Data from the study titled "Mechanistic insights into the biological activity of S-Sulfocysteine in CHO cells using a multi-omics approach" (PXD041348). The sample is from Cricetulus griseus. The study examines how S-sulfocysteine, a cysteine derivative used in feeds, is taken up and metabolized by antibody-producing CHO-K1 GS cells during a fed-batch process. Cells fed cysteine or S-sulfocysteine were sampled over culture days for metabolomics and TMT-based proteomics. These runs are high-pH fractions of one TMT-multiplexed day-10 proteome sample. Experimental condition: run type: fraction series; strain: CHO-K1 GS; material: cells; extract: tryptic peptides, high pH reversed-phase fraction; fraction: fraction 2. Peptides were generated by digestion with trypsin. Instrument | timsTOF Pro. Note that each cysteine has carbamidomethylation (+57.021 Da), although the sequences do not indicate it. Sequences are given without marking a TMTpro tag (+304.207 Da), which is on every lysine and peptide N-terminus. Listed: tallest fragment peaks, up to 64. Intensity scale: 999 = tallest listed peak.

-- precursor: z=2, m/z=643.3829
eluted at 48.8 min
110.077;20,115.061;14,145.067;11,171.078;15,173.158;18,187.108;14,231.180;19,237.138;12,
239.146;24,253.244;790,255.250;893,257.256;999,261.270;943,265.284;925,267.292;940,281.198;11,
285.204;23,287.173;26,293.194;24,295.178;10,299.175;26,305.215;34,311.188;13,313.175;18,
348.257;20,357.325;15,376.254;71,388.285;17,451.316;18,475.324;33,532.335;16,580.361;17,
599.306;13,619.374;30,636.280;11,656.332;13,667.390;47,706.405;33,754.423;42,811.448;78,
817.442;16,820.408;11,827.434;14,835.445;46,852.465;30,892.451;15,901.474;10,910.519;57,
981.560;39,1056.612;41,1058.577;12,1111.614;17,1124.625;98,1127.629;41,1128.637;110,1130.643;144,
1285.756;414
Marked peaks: 305.22 = intact tag | 348.26 = a1 | 376.25 = b1 | 451.32 = y1 | 475.32 = b2 | 532.34 = b3 | 580.36 = y2 | 619.37 = b4 | 667.39 = y3 | 706.41 = b5 | 754.42 = y4 | 811.45 = y5 | 817.44 = b6-H2O | 835.45 = b6 | 910.52 = y6 | 1285.76 = precursor
Candidate peptides:
1. AVGSSEK 0.90
PTMs: only the fixed ones; Molecular formula: C43[13C]14H98N10[15N]4O18; Calculated monoisotopic mass: 1284.7535 Da; Explained intensity: 13%; Backbone bonds with an ion: 6 of 6